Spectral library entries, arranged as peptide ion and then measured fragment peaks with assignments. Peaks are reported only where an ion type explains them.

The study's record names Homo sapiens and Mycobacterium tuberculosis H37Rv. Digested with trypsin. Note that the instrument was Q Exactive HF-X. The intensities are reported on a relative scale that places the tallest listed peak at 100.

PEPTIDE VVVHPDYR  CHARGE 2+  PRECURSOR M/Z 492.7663
110.071 (54)(imm. H) 112.087 (2)(imm. R-17) 136.076 (9)(imm. Y) 158.092 (2)(y1-17) 171.149 (41)(a2) 175.119 (10)(y1)
199.144 (37)(b2) 209.140 (10)(int. VH-28) 213.087 (2)(int. PD) 235.119 (2)(int. HP) 237.134 (23)(int. VH) 275.634 (2)(y4^2+)
298.212 (2)(b3) 321.155 (4)(y2-17) 335.158 (4)(y5-18^2+) 336.202 (6)(int. VVH) 338.182 (100)(y2) 344.164 (27)(y5^2+)
350.145 (5)(int. HPD) 393.698 (7)(y6^2+) 407.276 (8)(a4) 435.271 (7)(b4) 436.182 (2)(y3-17) 443.232 (5)(y7^2+)
449.214 (3)(int. VHPD) 453.209 (4)(y3) 533.235 (5)(y4-17) 550.261 (70)(y4) 647.351 (6)(b6) 669.311 (2)(y5-18)
670.295 (1)(y5-17) 687.321 (27)(y5) 786.389 (35)(y6) 885.460 (3)(y7)
Confidence in the match: confident

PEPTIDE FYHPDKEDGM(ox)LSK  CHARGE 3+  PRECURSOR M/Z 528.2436
102.055 (21)(imm. E) 110.072 (100)(imm. H) 120.081 (67)(imm. F) 129.102 (49)(y1-18) 130.086 (18)(y1-17) 136.076 (56)(imm. Y)
147.113 (25)(y1) 234.145 (15)(y2) 283.144 (38)(a2) 424.867 (9)(y11^3+) 430.187 (11)(b3-18) 448.198 (33)(b3)
487.288 (7)(y5-64) 536.270 (22)(y10-64^2+) 551.285 (11)(y5) 568.268 (31)(y10^2+) 602.311 (7)(y6-64) 627.792 (13)(y11-18^2+)
636.799 (9)(y11^2+) 666.310 (9)(y6) 795.355 (8)(y7) 1038.474 (6)(y9) 1071.533 (9)(y10-64) 1135.531 (8)(y10)
Confidence in the match: confident

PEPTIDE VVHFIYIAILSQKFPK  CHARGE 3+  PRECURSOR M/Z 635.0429
101.071 (23)(imm. Q) 110.071 (44)(imm. H) 120.081 (100)(imm. F) 129.102 (71)(y1-18) 130.086 (20)(y1-17) 136.075 (58)(imm. Y)
147.112 (28)(y1) 157.133 (11)(int. IA-28) 171.149 (16)(a2) 173.128 (9)(int. LS-28) 183.113 (8)(int. LS-18) 185.128 (10)(int. IA)
201.123 (18)(int. LS) 216.097 (7)(int. SQ) 217.133 (8)(int. FP-28) 226.154 (11)(y2-18) 244.165 (43)(y2) 245.128 (11)(int. FP)
285.134 (14)(int. HF) 336.202 (23)(b3) 344.191 (8)(int. SQK) 380.208 (7)(b6^2+) 391.234 (19)(y3) 424.255 (9)(y7^2+)
483.270 (18)(b4) 491.259 (22)(int. SQKF) 519.327 (8)(y4) 561.279 (10)(int. HFIY) 596.354 (23)(b5) 734.418 (34)(y6)
759.419 (35)(b6) 847.501 (28)(y7) 872.501 (20)(b7) 943.536 (28)(b8) 960.589 (14)(y8) 1031.623 (15)(y9)
Confidence in the match: confident

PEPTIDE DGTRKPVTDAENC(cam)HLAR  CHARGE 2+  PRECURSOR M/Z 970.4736
157.108 (1)(y1-18) 175.119 (8)(y1) 246.156 (1)(y2) 315.178 (2)(int. GTR) 413.176 (1)(b4-17) 430.204 (6)(b4)
443.272 (1)(int. GTRK) 496.300 (1)(y4) 558.298 (4)(b5) 755.874 (1)(y13^2+) 770.372 (5)(y6) 791.357 (1)(b14^2+)
847.898 (2)(b15^2+) 855.469 (6)(b8) 903.959 (2)(y16-18^2+) 904.447 (7)(y16-17^2+) 912.960 (100)(y16^2+) 961.473 (15)(p-18^2+)
961.965 (36)(p-17^2+) 1085.474 (1)(y9) 1170.576 (3)(b11) 1186.527 (1)(y10) 1364.641 (1)(y12-18) 1382.649 (11)(y12)
1510.744 (6)(y13)
Confidence in the match: confident

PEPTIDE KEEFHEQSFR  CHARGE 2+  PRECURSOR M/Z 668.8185
101.108 (15)(a1) 102.055 (5)(imm. E) 110.071 (30)(imm. H) 112.087 (5)(imm. R-17) 120.081 (13)(imm. F) 175.119 (45)(y1)
240.134 (38)(b2-18) 241.118 (9)(b2-17) 258.144 (17)(b2) 259.092 (7)(int. EE) 267.109 (4)(int. HE) 285.134 (6)(int. FH)
322.187 (8)(y2) 369.177 (13)(b3-18) 370.159 (5)(b3-17) 387.187 (15)(b3) 402.193 (26)(y6^2+) 409.219 (21)(y3)
414.177 (9)(int. EFH) 475.727 (13)(y7^2+) 506.264 (7)(a4) 520.252 (4)(y4-17) 531.243 (21)(y8-18^2+) 534.257 (11)(b4)
537.278 (47)(y4) 540.248 (19)(y8^2+) 543.219 (6)(int. EEFH) 595.764 (26)(y9-18^2+) 604.769 (30)(y9^2+) 643.321 (9)(a5)
648.308 (4)(y5-18) 659.812 (16)(p-18^2+) 660.306 (52)(p-17^2+) 666.320 (79)(y5) 671.317 (16)(b5) 786.353 (5)(y6-17)
800.358 (12)(b6) 803.379 (100)(y6) 928.421 (6)(b7) 950.447 (72)(y7) 1061.480 (8)(y8-18) 1079.490 (80)(y8)
1162.513 (5)(b9) 1190.516 (9)(y9-18) 1208.533 (58)(y9)
Confidence in the match: confident